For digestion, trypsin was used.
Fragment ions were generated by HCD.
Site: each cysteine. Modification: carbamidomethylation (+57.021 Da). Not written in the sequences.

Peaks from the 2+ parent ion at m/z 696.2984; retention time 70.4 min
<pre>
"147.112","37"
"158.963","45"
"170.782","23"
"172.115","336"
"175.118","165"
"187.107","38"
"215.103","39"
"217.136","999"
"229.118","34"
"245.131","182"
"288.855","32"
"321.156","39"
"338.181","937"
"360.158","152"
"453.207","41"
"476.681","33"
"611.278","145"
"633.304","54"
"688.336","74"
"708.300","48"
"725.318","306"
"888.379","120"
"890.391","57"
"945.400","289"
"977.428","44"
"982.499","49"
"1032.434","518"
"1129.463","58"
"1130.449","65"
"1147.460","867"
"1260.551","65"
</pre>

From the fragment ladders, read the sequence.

Since the precursor at m/z 696.2984 has charge 2+, its neutral mass is 1390.582 Da.

y ladder, starting at 19.018 for water plus a proton, read from the C-terminus:
y1 175.118: +156.100 = R
y2 338.181: +163.063 = Y
y3 453.207: +115.026 = D
y5 611.278: +158.071 = tentatively A + S, or G + T, order unknown
y6 725.318: +114.040 = N
y7 888.379: +163.061 = Y
y8 945.400: +57.021 = G
y9 1032.434: +87.034 = S
y10 1147.460: +115.026 = D
y11 1260.551: +113.091 = L/I
Last y ion to whole peptide (MH+): 131.04 = M

b-ion ladder, read starting at the N-terminus, from a single proton (1.007):
b2 245.131: +244.124 = tentatively F + P, or L/I + M, order unknown
b3 360.158: +115.027 = D

The steps fix MLDSGYN{158.071}DYR, where a mass stands for residues that they leave open. L is written for L/I.

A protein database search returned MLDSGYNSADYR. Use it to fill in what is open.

Gap 158.071 -> SA (158.069)
Total: 1390.582 Da calculated, 1390.582 Da from the precursor.

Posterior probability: 0.99
Ions assigned: 175.118 [y1]; 217.136 [a2]; 229.118 [internal LD]; 245.131 [b2]; 321.156 [y2-NH3]; 338.181 [y2]; 360.158 [b3]; 453.207 [y3]; 611.278 [y5]; 725.318 [y6]; 888.379 [y7]; 945.400 [y8]; 1032.434 [y9]; 1147.460 [y10]; 1260.551 [y11]